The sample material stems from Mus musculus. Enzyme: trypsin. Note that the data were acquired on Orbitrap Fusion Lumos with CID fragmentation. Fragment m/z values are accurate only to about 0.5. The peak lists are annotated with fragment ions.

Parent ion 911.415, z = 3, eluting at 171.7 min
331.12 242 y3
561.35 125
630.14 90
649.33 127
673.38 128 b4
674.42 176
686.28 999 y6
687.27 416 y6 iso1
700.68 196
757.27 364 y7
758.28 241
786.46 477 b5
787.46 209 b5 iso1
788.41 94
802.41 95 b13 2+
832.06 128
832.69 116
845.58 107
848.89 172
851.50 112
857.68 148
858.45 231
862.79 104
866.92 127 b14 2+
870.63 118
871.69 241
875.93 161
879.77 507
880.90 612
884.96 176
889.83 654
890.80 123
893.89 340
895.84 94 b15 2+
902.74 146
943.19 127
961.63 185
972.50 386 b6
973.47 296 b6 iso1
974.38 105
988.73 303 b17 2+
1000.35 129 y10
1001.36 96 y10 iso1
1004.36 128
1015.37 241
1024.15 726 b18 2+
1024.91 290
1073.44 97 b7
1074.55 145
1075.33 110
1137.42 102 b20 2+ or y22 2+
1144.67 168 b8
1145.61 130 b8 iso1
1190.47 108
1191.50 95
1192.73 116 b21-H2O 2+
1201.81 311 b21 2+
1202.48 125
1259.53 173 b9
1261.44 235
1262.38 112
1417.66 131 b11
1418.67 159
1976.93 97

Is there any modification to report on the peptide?
Yes. What should be reported: a TMT 6/10/11-plex tag on the N-terminus.

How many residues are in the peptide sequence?
It contains 24 residues.

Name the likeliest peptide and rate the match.
[+229.1629]-DNLTLWTADSAGEEGGEAPEEPQS - 0.99

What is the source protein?
14-3-3 protein sigma (Sfn, O70456), residues 225 to 248.